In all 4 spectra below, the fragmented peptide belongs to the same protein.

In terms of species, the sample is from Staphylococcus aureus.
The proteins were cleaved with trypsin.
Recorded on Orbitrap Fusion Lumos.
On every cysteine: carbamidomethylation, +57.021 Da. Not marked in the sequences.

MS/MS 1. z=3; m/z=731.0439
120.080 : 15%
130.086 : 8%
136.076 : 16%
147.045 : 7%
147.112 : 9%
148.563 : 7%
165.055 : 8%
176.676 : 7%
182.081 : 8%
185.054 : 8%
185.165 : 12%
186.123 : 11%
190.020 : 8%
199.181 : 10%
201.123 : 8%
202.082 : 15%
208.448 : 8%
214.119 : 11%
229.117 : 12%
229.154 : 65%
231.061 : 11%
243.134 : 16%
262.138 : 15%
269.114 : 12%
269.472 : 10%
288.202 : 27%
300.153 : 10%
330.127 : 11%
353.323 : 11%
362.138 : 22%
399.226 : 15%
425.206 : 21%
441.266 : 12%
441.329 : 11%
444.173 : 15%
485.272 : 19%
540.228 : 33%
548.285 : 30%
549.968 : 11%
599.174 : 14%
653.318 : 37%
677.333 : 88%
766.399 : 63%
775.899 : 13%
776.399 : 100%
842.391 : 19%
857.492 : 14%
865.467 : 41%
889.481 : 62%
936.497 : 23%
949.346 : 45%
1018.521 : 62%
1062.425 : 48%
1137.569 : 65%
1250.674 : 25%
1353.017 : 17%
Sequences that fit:
1. DDVNVADLVISNAVIIDYDK [high, 99%]
Annotation:
130.086 → y1-NH3
136.076 → immonium Y
147.112 → y1
231.061 → b2
262.138 → y2
300.153 → internal ADL
330.127 → b3
399.226 → internal VADL
425.206 → y3
444.173 → b4
540.228 → y4
653.318 → y5
766.399 → y6
842.391 → b8
865.467 → y7
936.497 → y8
1137.569 → y10
1250.674 → y11

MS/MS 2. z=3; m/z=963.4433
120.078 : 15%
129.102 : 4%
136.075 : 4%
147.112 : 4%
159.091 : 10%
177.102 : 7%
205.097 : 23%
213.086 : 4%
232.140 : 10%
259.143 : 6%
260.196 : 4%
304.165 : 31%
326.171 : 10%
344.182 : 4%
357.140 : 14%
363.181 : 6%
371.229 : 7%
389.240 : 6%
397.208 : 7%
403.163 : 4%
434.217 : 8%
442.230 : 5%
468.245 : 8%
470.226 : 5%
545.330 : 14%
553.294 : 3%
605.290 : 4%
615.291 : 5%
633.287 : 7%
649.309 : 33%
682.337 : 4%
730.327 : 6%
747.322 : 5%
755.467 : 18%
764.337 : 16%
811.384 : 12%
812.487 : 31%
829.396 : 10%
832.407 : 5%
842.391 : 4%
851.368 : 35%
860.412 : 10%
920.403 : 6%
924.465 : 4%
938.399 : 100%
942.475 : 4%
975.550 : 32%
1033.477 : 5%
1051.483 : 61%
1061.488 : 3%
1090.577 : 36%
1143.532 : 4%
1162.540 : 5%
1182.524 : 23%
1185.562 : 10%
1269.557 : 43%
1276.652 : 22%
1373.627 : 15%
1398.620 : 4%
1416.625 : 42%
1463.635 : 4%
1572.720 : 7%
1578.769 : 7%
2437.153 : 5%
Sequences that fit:
1. ETIAAEDVLQDMGVFSMISSDSQAMGR [high, 99%]
Annotation:
213.086 → b2-H2O
232.140 → y2
326.171 → b3-H2O
344.182 → b3
363.181 → y3
397.208 → b4-H2O
403.163 → internal DMGV
434.217 → y4
468.245 → b5-H2O
649.309 → y6
730.327 → b7
764.337 → y7
811.384 → b8-H2O
829.396 → b8
851.368 → y8
924.465 → b9-H2O
938.399 → y9
942.475 → b9
1033.477 → y10-H2O
1051.483 → y10
1182.524 → y11
1185.562 → b11
1269.557 → y12
1373.627 → b13
1398.620 → y13-H2O
1416.625 → y13
1572.720 → y15
Probably co-isolated: GFVFPGSDIYGGLSNTWDYGPLGVELK [z=3] - y1 147.112, b2 205.097, y2 260.196, b3 304.165, y3 389.240, y5 545.330, y7 755.467, y8 812.487, y9 975.550, y10 1090.577, y11 1276.652

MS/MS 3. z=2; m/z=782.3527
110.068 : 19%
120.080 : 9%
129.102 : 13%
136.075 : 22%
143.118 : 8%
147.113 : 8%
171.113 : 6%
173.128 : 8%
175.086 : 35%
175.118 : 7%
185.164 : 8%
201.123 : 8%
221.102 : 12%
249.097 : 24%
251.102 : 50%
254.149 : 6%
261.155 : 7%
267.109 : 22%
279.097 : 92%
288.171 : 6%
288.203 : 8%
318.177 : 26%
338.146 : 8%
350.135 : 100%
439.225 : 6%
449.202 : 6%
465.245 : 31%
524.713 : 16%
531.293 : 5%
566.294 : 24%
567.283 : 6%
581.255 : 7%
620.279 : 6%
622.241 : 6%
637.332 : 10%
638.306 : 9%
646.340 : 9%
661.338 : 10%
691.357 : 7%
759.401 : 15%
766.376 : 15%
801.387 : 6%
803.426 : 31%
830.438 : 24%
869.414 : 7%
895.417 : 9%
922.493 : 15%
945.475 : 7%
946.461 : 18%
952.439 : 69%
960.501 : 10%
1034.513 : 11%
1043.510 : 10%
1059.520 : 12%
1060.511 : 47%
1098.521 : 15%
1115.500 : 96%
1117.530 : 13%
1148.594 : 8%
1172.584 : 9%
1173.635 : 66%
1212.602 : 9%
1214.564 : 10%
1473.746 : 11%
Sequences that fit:
1. DYAVYGEEATFGGGK [high, 99%]
Annotation:
120.080 → immonium F
129.102 → y1-H2O
136.075 → immonium Y
143.118 → internal AV-CO
147.113 → y1
171.113 → internal AV
251.102 → a2
261.155 → y3
279.097 → b2
318.177 → y4
350.135 → b3
449.202 → b4
465.245 → y5
566.294 → y6
637.332 → y7
766.376 → y8
895.417 → y9
952.439 → y10
1115.500 → y11
1214.564 → y12

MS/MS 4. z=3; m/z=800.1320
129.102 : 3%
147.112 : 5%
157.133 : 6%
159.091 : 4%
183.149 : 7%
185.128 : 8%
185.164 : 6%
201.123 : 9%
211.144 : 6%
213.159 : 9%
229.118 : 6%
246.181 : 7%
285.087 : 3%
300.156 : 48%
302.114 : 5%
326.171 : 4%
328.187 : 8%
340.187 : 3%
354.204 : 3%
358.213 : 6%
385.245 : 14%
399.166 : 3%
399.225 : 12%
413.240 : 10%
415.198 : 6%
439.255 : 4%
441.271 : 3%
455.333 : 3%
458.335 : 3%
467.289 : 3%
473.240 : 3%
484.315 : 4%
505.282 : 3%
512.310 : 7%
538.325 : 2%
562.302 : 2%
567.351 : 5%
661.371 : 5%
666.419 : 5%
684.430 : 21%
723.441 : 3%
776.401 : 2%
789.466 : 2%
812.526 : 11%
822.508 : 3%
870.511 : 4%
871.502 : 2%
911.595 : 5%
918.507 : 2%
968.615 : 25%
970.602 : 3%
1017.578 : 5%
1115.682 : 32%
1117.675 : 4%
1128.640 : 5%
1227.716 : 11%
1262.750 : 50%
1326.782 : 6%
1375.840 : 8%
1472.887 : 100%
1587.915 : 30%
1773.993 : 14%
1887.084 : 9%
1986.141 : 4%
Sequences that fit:
1. LADIVLWDPIFFGVKPELVVK [high, 99%]
Annotation:
129.102 → y1-H2O
147.112 → y1
157.133 → a2
159.091 → immonium W
183.149 → internal PI-CO
185.128 → b2
185.164 → internal IV-CO
201.123 → internal DI-CO
211.144 → internal PI
213.159 → internal IV
229.118 → internal DI
246.181 → y2
300.156 → b3
302.114 → internal WD
326.171 → internal DPI
328.187 → internal DIV
340.187 → internal PEL
358.213 → internal PIF
385.245 → a4
399.166 → internal WDP
399.225 → internal ADIV
413.240 → b4
415.198 → internal LWD
439.255 → internal PELV
441.271 → internal DIVL
458.335 → y4
473.240 → internal DPIF
484.315 → a5
505.282 → internal PIFF
512.310 → b5
538.325 → internal PELVV
562.302 → internal PIFFG
661.371 → internal PIFFGV
666.419 → y6-H2O
684.430 → y6
812.526 → y7
911.595 → y8
968.615 → y9
1115.682 → y10
1262.750 → y11
1375.840 → y12
1472.887 → y13
1587.915 → y14
1773.993 → y15
1887.084 → y16
1986.141 → y17

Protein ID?
Urease subunit alpha (ureC, P67403).

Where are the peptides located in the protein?
DYAVYGEEATFGGGK (36-50), DDVNVADLVISNAVIIDYDK (65-84), ETIAAEDVLQDMGVFSMISSDSQAMGR (344-370), LADIVLWDPIFFGVKPELVVK (433-453).

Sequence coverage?
The sequence coverage is 83 of 571 residues, equal to 15%.